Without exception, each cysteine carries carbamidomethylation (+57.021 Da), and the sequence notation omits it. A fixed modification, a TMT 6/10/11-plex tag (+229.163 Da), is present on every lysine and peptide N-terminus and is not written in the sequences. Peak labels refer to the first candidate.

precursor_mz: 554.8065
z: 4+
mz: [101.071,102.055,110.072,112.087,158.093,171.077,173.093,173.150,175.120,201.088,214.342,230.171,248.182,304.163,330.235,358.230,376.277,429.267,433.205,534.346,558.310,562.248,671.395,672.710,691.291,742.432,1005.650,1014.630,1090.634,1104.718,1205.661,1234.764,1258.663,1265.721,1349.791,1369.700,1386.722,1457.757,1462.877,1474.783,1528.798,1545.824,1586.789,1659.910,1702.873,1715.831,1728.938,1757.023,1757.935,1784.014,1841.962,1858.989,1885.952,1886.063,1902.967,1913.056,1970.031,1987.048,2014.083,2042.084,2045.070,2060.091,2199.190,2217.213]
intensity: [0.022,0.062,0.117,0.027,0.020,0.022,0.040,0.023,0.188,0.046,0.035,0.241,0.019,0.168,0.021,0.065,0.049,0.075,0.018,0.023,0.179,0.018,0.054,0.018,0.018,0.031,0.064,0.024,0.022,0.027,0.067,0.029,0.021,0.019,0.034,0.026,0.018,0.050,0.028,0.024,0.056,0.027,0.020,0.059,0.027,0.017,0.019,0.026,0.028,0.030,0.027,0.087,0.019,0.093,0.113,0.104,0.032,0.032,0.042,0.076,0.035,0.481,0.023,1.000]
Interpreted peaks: 101.071 [imm Q], 102.055 [imm E], 112.087 [imm R-NH3], 158.093 [y_1-NH3+], 175.120 [y_1+], 230.171 [whole tag], 304.163 [y_2+], 330.235 [a_1+], 358.230 [b_1+], 429.267 [b_2+], 433.205 [y_3+], 558.310 [b_3+], 562.248 [y_4+], 671.395 [b_4+], 691.291 [y_5+], 742.432 [b_5+], 1258.663 [y_8-NH3+], 1386.722 [y_9-NH3+], 1457.757 [y_10-NH3+], 1474.783 [y_10+], 1528.798 [y_11-NH3+], 1545.824 [y_11+], 1784.014 [b_12+], 1841.962 [y_14-NH3+], 1858.989 [y_14+], 1913.056 [b_13+], 2042.084 [b_14+]
Candidate: QAELAAQKAREEEER
Reliability: 99%
PTMs: only the fixed ones
Molecular formula: C87[13C]8H160N26[15N]2O32
Calculated monoisotopic mass: 2215.1963 Da
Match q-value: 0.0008
Protein match: Arginine and glutamate-rich protein 1 (ARGLU1, Q9NWB6)
Position in protein: 181-195
Protein's organism: Homo sapiens
Observed mass: 2215.197 Da

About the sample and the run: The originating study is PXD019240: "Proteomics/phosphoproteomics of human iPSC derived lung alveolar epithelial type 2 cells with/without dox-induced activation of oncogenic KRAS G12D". Sample source (organism): Homo sapiens. Conditions of this sample: strain: iPSC line with NKX2-1 GFP and SFTPC tdTomato reporters; material: iPSC-derived alveolar epithelial type 2 cells; genotype: doxycycline-inducible KRAS G12D in AAVS1; extract: whole proteome; tmt mix: doxycycline vs vehicle. The proteins had been digested by trypsin. The experiment used Q Exactive HF-X as its mass spectrometer. These are deconvoluted peaks, so an ion of higher charge, the precursor included, can appear at its 1+ m/z.